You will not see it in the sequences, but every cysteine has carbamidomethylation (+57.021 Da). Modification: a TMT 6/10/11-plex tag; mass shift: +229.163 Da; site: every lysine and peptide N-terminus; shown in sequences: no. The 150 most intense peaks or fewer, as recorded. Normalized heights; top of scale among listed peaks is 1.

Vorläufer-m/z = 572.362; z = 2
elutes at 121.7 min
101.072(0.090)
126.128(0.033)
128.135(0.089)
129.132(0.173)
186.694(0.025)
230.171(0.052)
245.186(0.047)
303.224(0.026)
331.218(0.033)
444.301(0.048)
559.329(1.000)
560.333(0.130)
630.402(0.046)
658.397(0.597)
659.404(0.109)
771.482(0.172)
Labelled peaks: y2 +LL at 245.186; b1 +T at 331.218; b2 +L at 444.301; b3 +D at 559.329; b4 +V at 658.397; b5 +L at 771.482; a1 at 303.224; a4 at 630.402; imm(Q) at 101.072; tag ion at 230.171; tag reporter at 126.128; tag reporter at 128.135; tag reporter at 129.132; b3 M+1 at 560.333; b4 M+1 at 659.404
Assignment: TLDVLQLL
Estimated confidence: 99%
Matched intensity: 99% | Bond coverage: 6 of 7 | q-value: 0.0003 | Protein's organism: Danio rerio | Specificity: one end was not made by the enzyme

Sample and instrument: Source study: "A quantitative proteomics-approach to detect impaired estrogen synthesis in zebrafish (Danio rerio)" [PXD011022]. Sample: Danio rerio. Conditions of this sample: material: testis; time: 21 days exposure. Cleaved with trypsin. Instrument for these spectra: Q Exactive.